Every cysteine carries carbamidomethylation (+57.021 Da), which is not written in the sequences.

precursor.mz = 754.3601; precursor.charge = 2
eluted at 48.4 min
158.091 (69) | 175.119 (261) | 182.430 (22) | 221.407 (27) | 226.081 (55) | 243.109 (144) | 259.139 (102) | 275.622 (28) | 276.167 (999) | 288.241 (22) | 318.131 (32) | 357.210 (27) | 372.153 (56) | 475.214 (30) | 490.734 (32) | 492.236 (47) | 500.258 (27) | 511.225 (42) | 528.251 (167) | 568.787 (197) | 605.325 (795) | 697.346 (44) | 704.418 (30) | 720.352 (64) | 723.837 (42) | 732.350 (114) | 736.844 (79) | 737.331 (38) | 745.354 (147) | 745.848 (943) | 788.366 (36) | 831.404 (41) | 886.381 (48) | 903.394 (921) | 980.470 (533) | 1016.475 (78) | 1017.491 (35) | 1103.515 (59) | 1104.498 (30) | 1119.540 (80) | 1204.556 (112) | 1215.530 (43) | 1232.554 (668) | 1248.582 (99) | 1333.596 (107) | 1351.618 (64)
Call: NQERPYDISETR, probability 99%
Modified residues: none; Monoisotopic mass: 1506.7063 Da; Share of listed intensity explained: 92%; Backbone bonds with an ion: 10 of 11; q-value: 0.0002; Protein match: Uncharacterized protein aq_1163 (aq_1163, O67227); Protein positions: 92-103; Taxon: Aquifex aeolicus; Measured neutral mass: 1506.706 Da; Order taken from the database: P5-Y6
Explained peaks: {"y1": 175.119, "y2": 276.167, "y4": 492.236, "y5": 605.325, "y6": 720.352, "y8": 980.470, "y8²⁺": 490.734, "y9²⁺": 568.787, "y11²⁺": 697.346, "b2": 243.109, "b3": 372.153, "b4": 528.251, "b6": 788.366, "b7": 903.394, "b8": 1016.475, "b9": 1103.515, "b10": 1232.554, "b11": 1333.596, "y1-NH3": 158.091, "y2-NH3": 259.139, "y4-NH3": 475.214, "y9-NH3": 1119.540, "y10-NH3": 1248.582, "b2-NH3": 226.081, "b4-NH3": 511.225, "b7-NH3": 886.381, "b10-NH3": 1215.530, "a4": 500.258, "a10": 1204.556, "precursor-H2O²⁺": 745.354, "precursor-NH3²⁺": 745.848, "int. SET": 318.131}

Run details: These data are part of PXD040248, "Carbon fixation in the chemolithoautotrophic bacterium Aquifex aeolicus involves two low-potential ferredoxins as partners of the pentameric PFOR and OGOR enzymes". Source organism: Aquifex aeolicus. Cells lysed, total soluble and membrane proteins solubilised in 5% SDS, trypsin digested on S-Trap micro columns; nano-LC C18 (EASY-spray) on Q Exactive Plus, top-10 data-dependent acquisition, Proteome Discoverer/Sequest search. enzyme=trypsin. Note that fragmentation was by HCD.